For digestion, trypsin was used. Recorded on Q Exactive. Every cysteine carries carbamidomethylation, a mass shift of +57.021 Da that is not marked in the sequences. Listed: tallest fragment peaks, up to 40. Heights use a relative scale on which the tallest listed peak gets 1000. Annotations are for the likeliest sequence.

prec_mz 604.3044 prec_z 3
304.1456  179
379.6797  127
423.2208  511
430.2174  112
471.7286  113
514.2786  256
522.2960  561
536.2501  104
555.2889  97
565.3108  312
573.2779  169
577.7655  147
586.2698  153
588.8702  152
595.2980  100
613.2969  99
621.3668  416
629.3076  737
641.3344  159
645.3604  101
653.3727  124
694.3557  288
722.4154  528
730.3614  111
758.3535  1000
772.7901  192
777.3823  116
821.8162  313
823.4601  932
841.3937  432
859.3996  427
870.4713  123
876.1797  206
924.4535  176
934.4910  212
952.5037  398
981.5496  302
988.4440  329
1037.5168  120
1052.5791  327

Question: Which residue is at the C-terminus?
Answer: Lysine, symbol K.

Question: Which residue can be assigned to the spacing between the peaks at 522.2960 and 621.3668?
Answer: With a residue mass of 99.0684, valine (V) matches the gap of 99.0708.

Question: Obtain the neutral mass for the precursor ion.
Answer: Neutral mass = 3 × (m/z − 1.00728) = 1809.891 Da.

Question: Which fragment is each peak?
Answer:
304.15  b2
379.68  b6++
423.22  y3
514.28  b4
522.30  y4
536.25  b9-H2O++
555.29  y14+++
565.31  b5-CH4SO
621.37  y5
629.31  b5
694.36  b6-CH4SO
722.42  y6
730.36  a6
758.35  b6
823.46  y7
841.39  b7-H2O
859.40  b7
934.49  y8-H2O
952.50  y8
988.44  b8

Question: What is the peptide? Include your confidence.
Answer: M[+15.9949]RPLDETETTVVFEK - 99%